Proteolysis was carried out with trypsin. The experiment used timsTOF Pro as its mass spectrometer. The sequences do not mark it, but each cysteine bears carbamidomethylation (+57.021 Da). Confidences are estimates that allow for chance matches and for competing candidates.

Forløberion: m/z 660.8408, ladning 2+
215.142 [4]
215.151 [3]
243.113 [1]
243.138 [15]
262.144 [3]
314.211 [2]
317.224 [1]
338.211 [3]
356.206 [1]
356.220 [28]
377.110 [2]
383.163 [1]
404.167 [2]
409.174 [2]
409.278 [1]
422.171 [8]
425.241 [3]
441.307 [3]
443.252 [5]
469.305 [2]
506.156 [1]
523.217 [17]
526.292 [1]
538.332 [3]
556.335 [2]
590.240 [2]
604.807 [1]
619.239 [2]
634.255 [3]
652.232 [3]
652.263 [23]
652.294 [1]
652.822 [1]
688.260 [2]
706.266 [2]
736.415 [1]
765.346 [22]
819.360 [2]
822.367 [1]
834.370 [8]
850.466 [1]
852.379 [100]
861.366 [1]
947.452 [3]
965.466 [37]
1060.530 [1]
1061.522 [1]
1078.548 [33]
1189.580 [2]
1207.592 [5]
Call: LELISLETCDK 99%
Modifications: only the fixed ones
Monoisotopic mass: 1319.6643 Da
Precursor error: +2.1 ppm
Intensity explained: 90%
Backbone bonds with an ion: 9 of 10
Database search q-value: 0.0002
From protein: Rhoptry neck protein 4 (PBANKA_0932000, A0A509AKE3)
Position in protein: 398-408
Species: Plasmodium berghei
Residues the ladder does not order: D10-K11
Peaks accounted for:
y2 262.144
y3 422.171
y4 523.217
y5 652.263
y6 765.346
y7 852.379
y8 965.466
y9 1078.548
y10 1207.592
b2 243.138
b3 356.220
b4 469.305
b5 556.335
y3-H2O 404.167
y5-H2O 634.255
y7-H2O 834.370
y8-H2O 947.452
y9-H2O 1060.530
y9-NH3 1061.522
y10-H2O 1189.580
b3-H2O 338.211
b5-H2O 538.332
a2 215.142
a4 441.307
int(LIS) 314.211
int(ELIS) 443.252
int(ETCD) 506.156